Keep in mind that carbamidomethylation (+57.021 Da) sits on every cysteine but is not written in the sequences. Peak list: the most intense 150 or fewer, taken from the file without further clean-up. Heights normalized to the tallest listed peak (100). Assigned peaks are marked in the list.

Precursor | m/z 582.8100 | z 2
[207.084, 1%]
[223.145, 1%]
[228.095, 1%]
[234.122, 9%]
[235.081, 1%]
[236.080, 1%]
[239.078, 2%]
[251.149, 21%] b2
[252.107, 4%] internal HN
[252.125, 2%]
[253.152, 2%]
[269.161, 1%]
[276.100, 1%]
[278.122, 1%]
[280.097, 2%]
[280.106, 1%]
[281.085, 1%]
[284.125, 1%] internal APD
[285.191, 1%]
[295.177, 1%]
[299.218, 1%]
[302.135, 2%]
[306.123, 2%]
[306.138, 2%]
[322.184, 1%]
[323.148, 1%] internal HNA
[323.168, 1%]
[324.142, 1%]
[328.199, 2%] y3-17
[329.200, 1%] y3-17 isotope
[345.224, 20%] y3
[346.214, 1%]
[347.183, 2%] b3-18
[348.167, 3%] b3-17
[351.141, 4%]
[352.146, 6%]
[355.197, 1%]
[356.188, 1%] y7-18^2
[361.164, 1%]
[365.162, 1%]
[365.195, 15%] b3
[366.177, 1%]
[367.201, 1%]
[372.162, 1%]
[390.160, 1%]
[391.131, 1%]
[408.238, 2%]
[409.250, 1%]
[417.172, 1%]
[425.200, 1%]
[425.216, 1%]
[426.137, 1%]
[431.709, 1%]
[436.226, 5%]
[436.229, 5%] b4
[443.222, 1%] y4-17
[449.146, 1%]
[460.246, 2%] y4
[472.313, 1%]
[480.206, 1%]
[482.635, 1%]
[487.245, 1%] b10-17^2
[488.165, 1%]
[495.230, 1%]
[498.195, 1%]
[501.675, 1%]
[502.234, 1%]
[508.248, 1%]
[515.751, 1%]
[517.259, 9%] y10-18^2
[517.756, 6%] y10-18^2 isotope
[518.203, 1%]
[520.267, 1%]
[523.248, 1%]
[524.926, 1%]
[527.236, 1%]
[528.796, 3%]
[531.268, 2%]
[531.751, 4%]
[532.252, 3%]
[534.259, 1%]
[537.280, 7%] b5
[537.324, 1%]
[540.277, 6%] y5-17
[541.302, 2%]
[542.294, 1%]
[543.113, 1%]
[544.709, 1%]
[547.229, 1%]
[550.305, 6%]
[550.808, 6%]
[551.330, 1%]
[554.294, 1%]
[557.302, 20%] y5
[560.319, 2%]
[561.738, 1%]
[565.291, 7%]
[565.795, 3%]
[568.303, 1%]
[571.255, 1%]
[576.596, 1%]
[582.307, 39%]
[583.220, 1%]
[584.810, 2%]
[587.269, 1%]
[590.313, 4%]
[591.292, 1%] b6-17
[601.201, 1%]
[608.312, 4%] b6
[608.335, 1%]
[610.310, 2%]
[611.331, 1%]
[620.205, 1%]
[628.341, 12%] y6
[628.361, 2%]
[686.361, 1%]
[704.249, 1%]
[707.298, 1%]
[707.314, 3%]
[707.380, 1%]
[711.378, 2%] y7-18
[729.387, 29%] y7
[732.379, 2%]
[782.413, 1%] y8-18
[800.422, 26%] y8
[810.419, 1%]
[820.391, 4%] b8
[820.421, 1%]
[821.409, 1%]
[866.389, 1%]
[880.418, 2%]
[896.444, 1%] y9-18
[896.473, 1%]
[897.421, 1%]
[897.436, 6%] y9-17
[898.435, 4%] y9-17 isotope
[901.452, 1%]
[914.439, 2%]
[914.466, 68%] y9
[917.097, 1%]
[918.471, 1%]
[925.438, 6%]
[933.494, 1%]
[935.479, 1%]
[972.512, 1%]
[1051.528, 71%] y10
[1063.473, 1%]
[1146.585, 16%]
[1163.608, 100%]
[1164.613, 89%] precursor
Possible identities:
* IHNATAPDLGR	99%
Calculated monoisotopic mass: 1163.6047 Da | Share of listed intensity explained: 57% | Backbone bonds with an ion: 8 of 10 | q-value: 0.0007 | Protein match: Elongation factor Ts (tsf, B8GWS2) | Protein positions: 159-169 | Organism: Caulobacter vibrioides | Peptide ends: one end was not made by the enzyme

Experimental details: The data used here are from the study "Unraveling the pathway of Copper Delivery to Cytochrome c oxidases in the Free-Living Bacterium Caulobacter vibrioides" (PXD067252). Sample origin: Caulobacter vibrioides NA1000. Sample details: strain: NA1000; material: whole cells. The peptides come from proteins digested with trypsin. Mass spectrometer used: timsTOF Pro.